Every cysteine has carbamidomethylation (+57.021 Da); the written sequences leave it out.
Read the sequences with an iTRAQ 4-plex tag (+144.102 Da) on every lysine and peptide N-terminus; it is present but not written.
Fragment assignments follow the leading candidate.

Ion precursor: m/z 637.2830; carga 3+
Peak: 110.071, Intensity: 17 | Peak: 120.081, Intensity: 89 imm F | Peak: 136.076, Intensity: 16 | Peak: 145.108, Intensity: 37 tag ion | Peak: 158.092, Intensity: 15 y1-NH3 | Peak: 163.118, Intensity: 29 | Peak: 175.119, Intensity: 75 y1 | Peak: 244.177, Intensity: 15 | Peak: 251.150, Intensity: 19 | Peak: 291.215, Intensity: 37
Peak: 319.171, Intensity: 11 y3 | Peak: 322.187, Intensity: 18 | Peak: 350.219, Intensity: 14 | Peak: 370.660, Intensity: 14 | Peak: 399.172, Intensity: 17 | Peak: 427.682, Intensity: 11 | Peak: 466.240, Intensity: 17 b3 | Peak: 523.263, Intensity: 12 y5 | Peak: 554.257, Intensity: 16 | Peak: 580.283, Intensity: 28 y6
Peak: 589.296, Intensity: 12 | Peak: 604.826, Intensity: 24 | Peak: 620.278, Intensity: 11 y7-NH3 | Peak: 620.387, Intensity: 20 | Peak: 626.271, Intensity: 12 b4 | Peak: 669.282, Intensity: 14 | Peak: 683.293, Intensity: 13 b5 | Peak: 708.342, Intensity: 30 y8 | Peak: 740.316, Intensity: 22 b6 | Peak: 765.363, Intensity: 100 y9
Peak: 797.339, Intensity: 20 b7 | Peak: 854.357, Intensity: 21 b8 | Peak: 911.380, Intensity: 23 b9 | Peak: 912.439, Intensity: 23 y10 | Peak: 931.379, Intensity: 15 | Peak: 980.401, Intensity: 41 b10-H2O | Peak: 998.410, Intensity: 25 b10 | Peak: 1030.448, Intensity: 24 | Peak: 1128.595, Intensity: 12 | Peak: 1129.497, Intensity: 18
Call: FSSCGGGGGSFGAGGGFGSR
Confidence in the match: 99%
Alternative assignments: nothing close
Mods: only the fixed ones
Error: -1.2 ppm
Intensity explained: 63%
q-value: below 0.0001
Protein: Keratin, type II cytoskeletal 1 (KRT1, P04264)
Observed mass: 1908.827 Da
Order taken from the database: F1-S3, A13-G14, G16-F17, G18-S19

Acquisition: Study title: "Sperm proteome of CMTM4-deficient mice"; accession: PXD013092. Sample: Mus musculus. Conditions of this sample: material: sperm; itraq mix: Cmtm4 knockout and wild type. Proteolysis: trypsin. Measured on Q Exactive.